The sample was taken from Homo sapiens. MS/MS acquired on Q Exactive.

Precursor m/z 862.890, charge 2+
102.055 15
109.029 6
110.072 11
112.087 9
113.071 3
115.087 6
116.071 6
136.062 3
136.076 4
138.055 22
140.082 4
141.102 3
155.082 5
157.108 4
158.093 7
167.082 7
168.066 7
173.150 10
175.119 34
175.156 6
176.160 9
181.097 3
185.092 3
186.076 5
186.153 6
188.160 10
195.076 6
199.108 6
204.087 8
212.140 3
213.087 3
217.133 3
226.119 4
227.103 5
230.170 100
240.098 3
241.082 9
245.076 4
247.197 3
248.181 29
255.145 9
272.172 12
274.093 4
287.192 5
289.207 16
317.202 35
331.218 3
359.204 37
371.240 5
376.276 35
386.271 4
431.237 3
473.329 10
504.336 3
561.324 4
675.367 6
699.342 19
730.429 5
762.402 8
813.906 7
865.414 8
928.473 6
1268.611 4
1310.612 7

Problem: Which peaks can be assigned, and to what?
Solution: R-NH3 immonium (112.087); y1-H2O (157.108); y1-NH3 (158.093); y1 (175.119); cleaved tag (230.170); y2-NH3 (255.145); y2 (272.172); a1 (289.207); b1 (317.202); y3 (359.204); b3 (561.324); b4 (675.367); y6 (699.342); b5 (762.402); prec-H3PO4++ (813.906); y8-H3PO4 (865.414); b7-H3PO4 (928.473); b10-H3PO4 (1268.611); y12-H3PO4 (1310.612)

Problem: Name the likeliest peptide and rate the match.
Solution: (+229.16)-SPFNSPS(+79.97)PQDSPR
ID confidence: 85%

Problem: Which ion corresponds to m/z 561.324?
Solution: Peak at m/z 561.324, assigned b3: the first 3 residues (SPF), charge 1+.